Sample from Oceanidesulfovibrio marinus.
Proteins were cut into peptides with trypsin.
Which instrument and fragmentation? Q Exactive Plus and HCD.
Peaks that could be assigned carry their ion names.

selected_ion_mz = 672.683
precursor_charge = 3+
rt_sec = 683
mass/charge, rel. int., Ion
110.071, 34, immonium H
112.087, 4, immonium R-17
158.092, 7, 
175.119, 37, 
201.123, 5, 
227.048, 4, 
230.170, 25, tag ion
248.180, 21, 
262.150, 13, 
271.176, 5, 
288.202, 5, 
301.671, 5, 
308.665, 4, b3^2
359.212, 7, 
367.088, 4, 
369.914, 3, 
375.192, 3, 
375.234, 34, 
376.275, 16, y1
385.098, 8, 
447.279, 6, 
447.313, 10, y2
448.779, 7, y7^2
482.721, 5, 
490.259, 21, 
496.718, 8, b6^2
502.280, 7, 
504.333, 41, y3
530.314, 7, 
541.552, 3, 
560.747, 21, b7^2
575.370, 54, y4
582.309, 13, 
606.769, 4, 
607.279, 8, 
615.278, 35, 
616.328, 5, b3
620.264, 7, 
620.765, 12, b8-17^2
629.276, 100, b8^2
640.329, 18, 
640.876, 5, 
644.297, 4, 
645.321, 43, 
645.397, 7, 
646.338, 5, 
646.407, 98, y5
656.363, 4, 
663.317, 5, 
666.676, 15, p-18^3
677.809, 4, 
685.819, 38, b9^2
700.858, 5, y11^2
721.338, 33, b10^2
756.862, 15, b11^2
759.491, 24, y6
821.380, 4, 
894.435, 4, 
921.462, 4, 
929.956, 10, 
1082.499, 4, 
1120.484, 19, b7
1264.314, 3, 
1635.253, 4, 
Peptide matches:
  [TMT6plex]-DRDSC[Carbamidomethyl]EQHLAAGAK[TMT6plex] (high, 99%)
PTMs: a TMT 6/10/11-plex tag on the N-terminus, carbamidomethylation on C5 and a TMT 6/10/11-plex tag on K14; Explained intensity: 59%; Protein match: Glyceraldehyde-3-phosphate dehydrogenase (gap, A0A6P1ZG86); Residues: 102-115